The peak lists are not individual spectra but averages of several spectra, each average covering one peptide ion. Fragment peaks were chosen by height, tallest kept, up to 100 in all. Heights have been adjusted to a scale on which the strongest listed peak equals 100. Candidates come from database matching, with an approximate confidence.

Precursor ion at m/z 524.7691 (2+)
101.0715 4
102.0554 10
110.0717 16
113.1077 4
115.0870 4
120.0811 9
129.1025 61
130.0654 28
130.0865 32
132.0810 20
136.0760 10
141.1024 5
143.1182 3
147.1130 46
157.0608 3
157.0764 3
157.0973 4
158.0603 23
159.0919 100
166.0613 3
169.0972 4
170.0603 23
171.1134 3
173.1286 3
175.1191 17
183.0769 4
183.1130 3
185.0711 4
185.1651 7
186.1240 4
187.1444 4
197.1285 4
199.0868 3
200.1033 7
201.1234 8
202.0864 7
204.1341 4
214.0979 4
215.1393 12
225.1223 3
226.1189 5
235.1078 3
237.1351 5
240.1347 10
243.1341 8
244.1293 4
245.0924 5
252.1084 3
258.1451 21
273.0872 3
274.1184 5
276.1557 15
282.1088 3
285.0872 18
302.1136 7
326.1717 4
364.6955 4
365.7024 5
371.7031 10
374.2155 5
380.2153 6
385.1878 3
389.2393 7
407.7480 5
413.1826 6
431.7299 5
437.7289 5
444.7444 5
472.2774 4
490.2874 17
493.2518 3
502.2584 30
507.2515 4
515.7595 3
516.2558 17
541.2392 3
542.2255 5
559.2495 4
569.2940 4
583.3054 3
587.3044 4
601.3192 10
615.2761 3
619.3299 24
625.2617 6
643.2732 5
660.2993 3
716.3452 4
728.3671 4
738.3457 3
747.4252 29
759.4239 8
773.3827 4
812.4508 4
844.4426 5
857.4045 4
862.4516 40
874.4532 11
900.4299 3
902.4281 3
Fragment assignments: 147.1130 y1 +K; 276.1557 y2 +E; 389.2393 y3 +L; 490.2874 y4 +T; 619.3299 y5 +E; 747.4252 y6 +K; 374.2155 y6++; 862.4516 y7 +D; 431.7299 y7++; 302.1136 b2 +WD; 559.2495 b4 +KE; 660.2993 b5 +T; 773.3827 b6 +L; 902.4281 b7 +E; 129.1025 y1-H2O; 130.0865 y1-NH3; 258.1451 y2-H2O; 472.2774 y4-H2O; 237.1351 y4-NH3++; 601.3192 y5-H2O; 365.7024 y6-NH3++; 844.4426 y7-H2O; 413.1826 b3-NH3; 541.2392 b4-H2O; 542.2255 b4-NH3; 643.2732 b5-NH3; 274.1184 a2; 515.7595 precursor-H2O++; 516.2558 precursor-NH3++; 187.1444 int TL-CO; 197.1285 int TL-H2O; 215.1393 int TL; 225.1223 int LE-H2O; 243.1341 int LE; 244.1293 int DK; 102.0554 immonium E; 159.0919 immonium W
Candidate: WDKETLEK (0.99)
Molecular formula: C47H73N11O16
Explained intensity: 55%
Species: Escherichia coli
Order not shown by the fragments: none

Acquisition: Organism(s): Escherichia coli. Fragmentation type: HCD.